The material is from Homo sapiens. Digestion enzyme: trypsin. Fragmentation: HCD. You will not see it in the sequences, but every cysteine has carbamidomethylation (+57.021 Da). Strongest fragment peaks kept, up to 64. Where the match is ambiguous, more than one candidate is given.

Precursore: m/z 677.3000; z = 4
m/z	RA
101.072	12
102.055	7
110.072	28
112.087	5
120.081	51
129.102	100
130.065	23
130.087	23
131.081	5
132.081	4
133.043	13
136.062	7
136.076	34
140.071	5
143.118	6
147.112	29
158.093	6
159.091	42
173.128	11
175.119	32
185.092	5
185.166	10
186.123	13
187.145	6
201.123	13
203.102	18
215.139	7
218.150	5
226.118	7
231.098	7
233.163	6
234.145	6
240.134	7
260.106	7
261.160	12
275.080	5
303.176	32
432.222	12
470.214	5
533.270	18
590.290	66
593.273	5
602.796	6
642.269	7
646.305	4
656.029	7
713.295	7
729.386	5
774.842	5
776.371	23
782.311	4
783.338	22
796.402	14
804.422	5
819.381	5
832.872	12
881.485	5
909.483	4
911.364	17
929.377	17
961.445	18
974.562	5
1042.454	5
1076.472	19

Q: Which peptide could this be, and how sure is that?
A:
  FNAHGDAN[+0.9840]TIVCNSKDGGAWGTEQR [0.90]

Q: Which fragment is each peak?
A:
101.072  imm. Q
102.055  imm. E
110.072  imm. H
112.087  imm. R-17
120.081  imm. F
133.043  imm. C(cam)
158.093  y1-17
159.091  imm. W
175.119  y1
187.145  internal TI-28
203.102  internal TE-28
215.139  internal TI
231.098  internal TE
260.106  internal VC
275.080  internal CN
303.176  y2
432.222  y3
470.214  b4
533.270  y4
590.290  y5
593.273  y16(3+)
602.796  y11(2+)
642.269  b6
646.305  y12(2+)
713.295  b7
774.842  y14-17(2+)
776.371  y6
783.338  y14(2+)
832.872  y15(2+)
911.364  b9-18
929.377  b9
961.445  y9
1042.454  b10
1076.472  y10